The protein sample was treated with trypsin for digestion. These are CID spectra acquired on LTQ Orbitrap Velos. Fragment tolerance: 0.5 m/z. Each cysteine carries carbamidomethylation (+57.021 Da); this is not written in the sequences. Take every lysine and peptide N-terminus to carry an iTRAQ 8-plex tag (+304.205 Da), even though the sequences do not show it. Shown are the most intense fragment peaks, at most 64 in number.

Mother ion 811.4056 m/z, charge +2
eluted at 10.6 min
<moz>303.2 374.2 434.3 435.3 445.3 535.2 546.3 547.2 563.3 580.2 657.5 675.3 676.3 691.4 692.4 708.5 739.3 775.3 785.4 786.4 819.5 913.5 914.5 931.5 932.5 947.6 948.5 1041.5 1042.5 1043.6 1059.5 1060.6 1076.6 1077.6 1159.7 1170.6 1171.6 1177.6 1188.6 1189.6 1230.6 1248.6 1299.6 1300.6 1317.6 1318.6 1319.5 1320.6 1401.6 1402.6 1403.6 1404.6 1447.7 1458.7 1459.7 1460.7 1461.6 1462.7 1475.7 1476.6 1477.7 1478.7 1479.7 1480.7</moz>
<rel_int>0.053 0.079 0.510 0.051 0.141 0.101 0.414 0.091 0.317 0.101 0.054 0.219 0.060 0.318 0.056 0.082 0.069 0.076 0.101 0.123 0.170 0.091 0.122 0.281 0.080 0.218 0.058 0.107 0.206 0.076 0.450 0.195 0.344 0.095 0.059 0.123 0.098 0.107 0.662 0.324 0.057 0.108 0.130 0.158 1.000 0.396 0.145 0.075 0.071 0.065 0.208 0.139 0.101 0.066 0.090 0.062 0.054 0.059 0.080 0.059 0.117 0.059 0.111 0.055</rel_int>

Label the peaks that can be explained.
1188.6 (y10) | 434.3 (b1) | 1059.5 (y9) | 546.3 (y5) | 1076.6 (b6) | 1189.6 (y10 isotope) | 691.4 (b3) | 563.3 (b2) | 931.5 (y8) | 675.3 (y6) | 947.6 (b5) | 1042.5 (y9-NH3) | 1060.6 (y9 isotope) | 819.5 (b4) | 445.3 (y4) | 786.4 (y7-NH3) | 1170.6 (y10-H2O) | 914.5 (y8-NH3) | 1248.6 (b8) | 1041.5 (y9-H2O) | 1177.6 (b7) | 535.2 (a2) | 785.4 (y7-H2O) | 1447.7 (b10) | 1077.6 (b6 isotope) | 547.2 (y5 isotope) | 913.5 (y8-H2O) | 932.5 (y8 isotope) | 374.2 (y3) | 1043.6 (y9-NH3 isotope) | 676.3 (y6 isotope) | 1159.7 (b7-H2O) | 948.5 (b5 isotope) | 1230.6 (b8-H2O) | 692.4 (b3 isotope) | 657.5 (y6-H2O) | 303.2 (y2) | 435.3 (b1 isotope)

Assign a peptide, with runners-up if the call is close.
* EEQQQETAAQR: 99%

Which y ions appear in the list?
y2, y3, y4, y5, y6, y8, y9 and y10.

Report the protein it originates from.
ERO1-like protein alpha (Ero1a, Q8R4A1, Rattus norvegicus), residues 24 to 34.

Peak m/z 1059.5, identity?
mz=1059.5; ion=y9; description=the last 9 residues (QQQETAAQR), charge 1+

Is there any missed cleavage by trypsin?
No, none.